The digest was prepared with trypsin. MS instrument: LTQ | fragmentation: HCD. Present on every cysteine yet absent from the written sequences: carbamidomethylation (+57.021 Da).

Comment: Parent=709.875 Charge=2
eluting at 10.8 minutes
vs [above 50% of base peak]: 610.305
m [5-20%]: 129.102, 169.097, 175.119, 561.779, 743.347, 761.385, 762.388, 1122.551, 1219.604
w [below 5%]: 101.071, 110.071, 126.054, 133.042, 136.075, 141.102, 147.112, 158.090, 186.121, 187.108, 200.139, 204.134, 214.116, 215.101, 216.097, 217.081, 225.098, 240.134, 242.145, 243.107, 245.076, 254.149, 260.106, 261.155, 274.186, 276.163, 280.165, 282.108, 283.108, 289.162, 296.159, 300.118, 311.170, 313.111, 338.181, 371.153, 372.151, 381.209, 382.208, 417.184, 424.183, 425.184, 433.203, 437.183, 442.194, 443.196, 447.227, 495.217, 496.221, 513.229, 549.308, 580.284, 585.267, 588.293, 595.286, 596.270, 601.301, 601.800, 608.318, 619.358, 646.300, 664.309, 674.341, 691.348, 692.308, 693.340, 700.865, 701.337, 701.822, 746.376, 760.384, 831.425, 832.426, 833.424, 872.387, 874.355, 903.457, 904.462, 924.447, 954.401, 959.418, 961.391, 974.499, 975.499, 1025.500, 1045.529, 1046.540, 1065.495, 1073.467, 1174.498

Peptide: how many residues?
13 residues long.

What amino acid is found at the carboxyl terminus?
Arginine, i.e. R.

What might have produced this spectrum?
* AKPPTSQYVNASR - 0.99

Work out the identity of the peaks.
101.071 -> imm Q, 136.075 -> imm Y, 158.090 -> y1-NH3, 175.119 -> y1, 186.121 -> internal VN-CO, 200.139 -> b2, 214.116 -> internal VN, 216.097 -> internal SQ, 280.165 -> b3-NH3, 296.159 -> internal PPT, 447.227 -> y4, 561.779 -> y10²⁺, 601.301 -> y11-H2O²⁺, 601.800 -> y11-H2O²⁺ isotope, 610.305 -> y11²⁺, 691.348 -> y6-H2O, 700.865 -> prec-H2O²⁺, 924.447 -> y8, 1025.500 -> y9, 1122.551 -> y10, 1219.604 -> y11

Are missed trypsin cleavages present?
Zero.